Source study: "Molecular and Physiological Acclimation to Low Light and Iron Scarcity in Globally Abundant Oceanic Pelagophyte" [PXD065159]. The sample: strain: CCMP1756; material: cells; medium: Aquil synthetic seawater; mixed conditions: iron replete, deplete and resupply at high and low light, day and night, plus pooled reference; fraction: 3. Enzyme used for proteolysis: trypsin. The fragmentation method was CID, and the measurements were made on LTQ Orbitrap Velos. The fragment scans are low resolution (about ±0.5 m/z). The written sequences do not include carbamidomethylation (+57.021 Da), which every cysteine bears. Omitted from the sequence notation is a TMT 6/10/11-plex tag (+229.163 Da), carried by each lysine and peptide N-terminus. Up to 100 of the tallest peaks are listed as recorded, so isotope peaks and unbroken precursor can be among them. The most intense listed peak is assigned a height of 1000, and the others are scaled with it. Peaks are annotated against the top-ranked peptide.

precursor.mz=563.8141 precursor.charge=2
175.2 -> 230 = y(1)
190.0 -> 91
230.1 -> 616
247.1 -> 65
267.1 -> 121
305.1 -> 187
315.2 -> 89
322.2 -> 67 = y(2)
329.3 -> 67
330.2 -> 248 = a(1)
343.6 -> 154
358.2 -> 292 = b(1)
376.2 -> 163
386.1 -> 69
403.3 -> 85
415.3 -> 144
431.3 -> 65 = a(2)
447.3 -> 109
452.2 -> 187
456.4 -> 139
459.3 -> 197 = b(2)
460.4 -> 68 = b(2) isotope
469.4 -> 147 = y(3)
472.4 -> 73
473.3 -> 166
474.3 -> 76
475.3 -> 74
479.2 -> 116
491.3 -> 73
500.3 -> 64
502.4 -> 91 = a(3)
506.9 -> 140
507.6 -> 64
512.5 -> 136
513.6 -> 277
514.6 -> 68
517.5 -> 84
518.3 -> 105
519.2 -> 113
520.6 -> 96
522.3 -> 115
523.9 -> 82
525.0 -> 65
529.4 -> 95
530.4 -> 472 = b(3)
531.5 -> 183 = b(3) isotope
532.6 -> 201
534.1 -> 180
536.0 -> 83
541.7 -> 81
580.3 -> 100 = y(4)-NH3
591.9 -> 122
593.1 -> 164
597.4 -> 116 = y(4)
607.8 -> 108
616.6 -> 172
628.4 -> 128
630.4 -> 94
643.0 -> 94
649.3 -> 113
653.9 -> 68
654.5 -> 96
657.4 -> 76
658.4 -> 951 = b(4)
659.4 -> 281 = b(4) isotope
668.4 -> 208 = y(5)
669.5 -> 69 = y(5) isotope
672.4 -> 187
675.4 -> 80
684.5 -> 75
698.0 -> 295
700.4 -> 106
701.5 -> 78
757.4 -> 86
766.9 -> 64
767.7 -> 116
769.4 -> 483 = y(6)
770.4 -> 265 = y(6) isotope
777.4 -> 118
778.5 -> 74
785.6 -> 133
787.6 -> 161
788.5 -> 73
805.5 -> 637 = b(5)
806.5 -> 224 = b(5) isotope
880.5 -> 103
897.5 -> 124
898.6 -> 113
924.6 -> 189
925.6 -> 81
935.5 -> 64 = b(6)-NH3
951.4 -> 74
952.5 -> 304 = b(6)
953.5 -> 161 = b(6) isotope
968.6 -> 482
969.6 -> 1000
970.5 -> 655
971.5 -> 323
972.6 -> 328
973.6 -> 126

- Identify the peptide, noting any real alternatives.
  QTAQFFR, probability 0.99

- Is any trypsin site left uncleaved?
  Missed sites: 0.

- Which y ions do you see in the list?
  y1, y2, y3, y4, y5 and y6.

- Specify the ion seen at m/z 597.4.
  The ion y(4) gives the peak at m/z 597.4; it corresponds to the last 4 residues (QFFR), charge 1+.